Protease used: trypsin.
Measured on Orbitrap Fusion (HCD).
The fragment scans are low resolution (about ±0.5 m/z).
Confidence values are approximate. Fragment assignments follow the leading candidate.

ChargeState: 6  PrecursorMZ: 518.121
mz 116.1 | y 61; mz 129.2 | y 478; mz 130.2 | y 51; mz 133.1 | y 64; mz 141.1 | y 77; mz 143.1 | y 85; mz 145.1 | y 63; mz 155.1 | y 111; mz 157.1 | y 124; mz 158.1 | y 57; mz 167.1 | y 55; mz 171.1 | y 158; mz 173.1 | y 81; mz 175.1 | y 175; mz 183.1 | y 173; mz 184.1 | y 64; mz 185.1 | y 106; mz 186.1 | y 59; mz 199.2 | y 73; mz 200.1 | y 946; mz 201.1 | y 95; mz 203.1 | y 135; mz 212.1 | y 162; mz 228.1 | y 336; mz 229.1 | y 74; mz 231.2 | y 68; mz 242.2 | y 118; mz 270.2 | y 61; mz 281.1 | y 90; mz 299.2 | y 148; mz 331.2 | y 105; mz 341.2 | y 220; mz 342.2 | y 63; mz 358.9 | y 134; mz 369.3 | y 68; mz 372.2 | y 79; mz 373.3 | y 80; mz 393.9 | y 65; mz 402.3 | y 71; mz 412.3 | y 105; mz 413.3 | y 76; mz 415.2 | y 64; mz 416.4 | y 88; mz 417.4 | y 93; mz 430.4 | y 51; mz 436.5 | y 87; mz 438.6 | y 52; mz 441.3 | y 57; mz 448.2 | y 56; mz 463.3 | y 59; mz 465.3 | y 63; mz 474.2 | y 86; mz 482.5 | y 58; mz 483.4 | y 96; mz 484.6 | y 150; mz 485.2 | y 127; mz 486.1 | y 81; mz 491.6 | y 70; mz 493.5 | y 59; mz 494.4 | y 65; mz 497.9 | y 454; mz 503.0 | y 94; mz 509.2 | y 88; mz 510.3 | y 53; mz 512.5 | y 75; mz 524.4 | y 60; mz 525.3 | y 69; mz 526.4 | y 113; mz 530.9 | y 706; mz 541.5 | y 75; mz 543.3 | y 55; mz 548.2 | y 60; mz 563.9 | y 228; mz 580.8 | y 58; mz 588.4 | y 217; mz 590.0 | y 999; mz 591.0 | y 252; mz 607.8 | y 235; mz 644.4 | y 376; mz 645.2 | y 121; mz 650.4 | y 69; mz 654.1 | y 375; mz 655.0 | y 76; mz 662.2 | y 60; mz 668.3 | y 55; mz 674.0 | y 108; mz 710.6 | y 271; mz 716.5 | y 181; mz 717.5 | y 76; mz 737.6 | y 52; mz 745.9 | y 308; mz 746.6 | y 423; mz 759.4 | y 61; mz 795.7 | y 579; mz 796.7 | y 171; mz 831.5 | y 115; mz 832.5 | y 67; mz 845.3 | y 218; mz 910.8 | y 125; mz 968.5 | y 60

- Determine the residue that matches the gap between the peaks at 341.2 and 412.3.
  That is a gap of 71.1, so it matches alanine (A) (residue mass 71.0).

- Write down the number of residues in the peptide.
  28 residues in total.

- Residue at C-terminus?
  Arginine, symbol R.

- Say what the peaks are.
  157.1 (y1-H2O) | 175.1 (y1) | 200.1 (a2) | 228.1 (b2) | 341.2 (b3) | 358.9 (y6^2) | 412.3 (b4) | 416.4 (y3 or y7^2) | 509.2 (b5-NH3) | 526.4 (b5) | 530.9 (y14^3) | 588.4 (y5) | 590.0 (y10^2) | 654.1 (y11^2) | 710.6 (y12^2) | 716.5 (y6) | 717.5 (y6 M+1) | 745.9 (y13^2) | 795.7 (y14^2) | 831.5 (y7) | 832.5 (y7 M+1) | 845.3 (y15^2) | 910.8 (y16^2) | 968.5 (y8)

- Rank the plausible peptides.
  1) NIIANPNC(cam)STAQMVVALKPLHDKATIKR (confidence 99%)

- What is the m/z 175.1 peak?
  At m/z 175.1: y1, corresponding to the last residue (R), charge 1+.

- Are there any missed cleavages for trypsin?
  After K23 and K27; 2 in total.

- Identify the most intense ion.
  The ion y10^2 gives the peak at m/z 590.0; it corresponds to the last 10 residues (PLHDKATIKR), charge 2+.

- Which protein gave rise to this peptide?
  Aspartate-semialdehyde dehydrogenase (asd, A0A7Y7QS36, Sphingomonas sanguinis), residues 125 to 152.